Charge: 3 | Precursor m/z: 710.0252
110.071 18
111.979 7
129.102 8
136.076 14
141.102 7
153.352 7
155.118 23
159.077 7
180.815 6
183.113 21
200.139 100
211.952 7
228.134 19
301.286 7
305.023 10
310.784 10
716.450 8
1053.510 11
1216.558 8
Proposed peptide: NLLAYSHLYGELYDSLEK (60%)
Precursor neutral mass: 2127.054 Da
Fragment ions: 110.071 -> H immonium, 129.102 -> y1-H2O, 136.076 -> Y immonium, 200.139 -> a2, 228.134 -> b2, 1053.510 -> y9, 1216.558 -> y10

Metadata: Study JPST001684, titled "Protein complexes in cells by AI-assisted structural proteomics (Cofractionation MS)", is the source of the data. Sample species: Bacillus subtilis subsp. subtilis str. 168. Sample conditions: strain: 168. Digestion protease: trypsin. Instrument: Q Exactive.